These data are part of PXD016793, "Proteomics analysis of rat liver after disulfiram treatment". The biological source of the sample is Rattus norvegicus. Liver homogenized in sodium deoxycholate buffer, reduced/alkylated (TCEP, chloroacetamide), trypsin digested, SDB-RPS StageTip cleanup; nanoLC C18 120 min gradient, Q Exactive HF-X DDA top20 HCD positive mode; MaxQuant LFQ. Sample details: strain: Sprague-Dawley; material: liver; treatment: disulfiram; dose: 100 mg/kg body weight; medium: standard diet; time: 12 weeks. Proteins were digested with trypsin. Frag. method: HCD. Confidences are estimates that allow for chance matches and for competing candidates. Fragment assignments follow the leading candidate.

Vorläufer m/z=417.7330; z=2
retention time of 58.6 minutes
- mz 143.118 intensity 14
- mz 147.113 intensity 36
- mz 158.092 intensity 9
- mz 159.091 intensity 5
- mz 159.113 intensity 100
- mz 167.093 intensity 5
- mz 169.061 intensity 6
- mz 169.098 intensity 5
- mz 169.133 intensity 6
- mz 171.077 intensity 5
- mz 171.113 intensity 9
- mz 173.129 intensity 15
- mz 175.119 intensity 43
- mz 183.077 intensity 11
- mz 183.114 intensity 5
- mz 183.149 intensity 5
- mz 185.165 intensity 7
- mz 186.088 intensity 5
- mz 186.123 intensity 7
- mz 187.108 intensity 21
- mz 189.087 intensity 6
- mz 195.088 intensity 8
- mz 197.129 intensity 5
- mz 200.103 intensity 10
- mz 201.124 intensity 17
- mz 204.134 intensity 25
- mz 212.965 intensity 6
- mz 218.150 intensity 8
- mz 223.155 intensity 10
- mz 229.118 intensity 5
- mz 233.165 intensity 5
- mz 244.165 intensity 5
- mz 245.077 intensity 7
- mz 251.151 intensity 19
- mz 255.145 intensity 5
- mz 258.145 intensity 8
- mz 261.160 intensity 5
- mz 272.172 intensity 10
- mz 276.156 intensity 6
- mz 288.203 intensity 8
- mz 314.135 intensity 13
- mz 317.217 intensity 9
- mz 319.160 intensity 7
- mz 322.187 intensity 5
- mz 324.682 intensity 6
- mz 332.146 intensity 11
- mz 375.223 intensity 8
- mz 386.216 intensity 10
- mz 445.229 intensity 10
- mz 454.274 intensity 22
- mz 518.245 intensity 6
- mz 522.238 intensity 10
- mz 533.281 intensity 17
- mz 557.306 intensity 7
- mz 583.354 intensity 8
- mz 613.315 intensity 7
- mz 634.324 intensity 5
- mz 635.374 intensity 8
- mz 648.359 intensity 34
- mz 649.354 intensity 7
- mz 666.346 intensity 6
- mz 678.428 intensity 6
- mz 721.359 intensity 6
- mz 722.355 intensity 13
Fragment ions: 147.113 (y1+), 159.113 (a2+), 169.098 (b2-H2O+), 186.123 (y2-H2O+), 187.108 (b2+), 204.134 (y2+), 317.217 (y3+), 324.682 (y6++), 332.146 (GHH internal), 445.229 (GHHL internal), 454.274 (y4+), 518.245 (b5+), 613.315 (b6-H2O+), 648.359 (y6+)
Candidate: SVGHHLGK
Match probability: 95%
Modifications: none
Precursor error: +0.8 ppm
Protein's organism: Rattus norvegicus
Neutral mass: 833.451 Da
Termini: one end was not made by the enzyme
Order not shown by the fragments: S1-V2, G3-H4